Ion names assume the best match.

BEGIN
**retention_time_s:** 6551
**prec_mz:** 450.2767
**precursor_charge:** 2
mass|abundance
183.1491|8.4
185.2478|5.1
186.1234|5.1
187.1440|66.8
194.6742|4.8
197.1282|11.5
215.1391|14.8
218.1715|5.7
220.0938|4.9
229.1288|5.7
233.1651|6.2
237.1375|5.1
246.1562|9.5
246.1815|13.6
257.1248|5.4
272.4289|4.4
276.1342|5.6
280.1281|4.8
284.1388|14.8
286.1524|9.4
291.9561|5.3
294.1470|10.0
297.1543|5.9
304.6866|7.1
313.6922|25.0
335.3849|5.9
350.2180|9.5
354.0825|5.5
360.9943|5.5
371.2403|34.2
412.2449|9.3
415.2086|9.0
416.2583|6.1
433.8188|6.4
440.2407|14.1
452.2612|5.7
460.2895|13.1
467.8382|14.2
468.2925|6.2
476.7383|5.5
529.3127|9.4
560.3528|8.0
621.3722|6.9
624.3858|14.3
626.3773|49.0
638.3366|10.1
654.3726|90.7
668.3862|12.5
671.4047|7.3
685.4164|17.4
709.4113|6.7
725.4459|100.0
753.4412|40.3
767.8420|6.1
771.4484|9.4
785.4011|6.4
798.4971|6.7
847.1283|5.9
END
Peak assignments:
m/z 246.1815: y2
m/z 529.3127: y4
m/z 685.4164: y5
m/z 798.4971: y6
m/z 215.1391: b2
m/z 371.2403: b3
m/z 468.2925: b4
m/z 654.3726: b5
m/z 753.4412: b6
m/z 668.3862: y5-NH3
m/z 197.1282: b2-H2O
m/z 187.1440: a2
m/z 626.3773: a5
m/z 725.4459: a6
m/z 440.2407: int. RPW
Assignment: TIRPWVK
Estimated confidence: 99%
Chemical formula: C43H70N12O9; Theoretical neutral mass: 898.5389 Da; Mass error: -0.0 ppm; Share of listed intensity explained: 59%; Cleavages seen: 6 of 6; Protein: Uncharacterized protein (CT0504, Q8KF28); Location: 185-191; Species: Chlorobaculum tepidum

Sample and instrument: The origin of the sample is Chlorobaculum tepidum TLS. Sample details: material: whole cell lysate; time: 40 hours post incubation. The protease used was trypsin. The fragmentation method was HCD.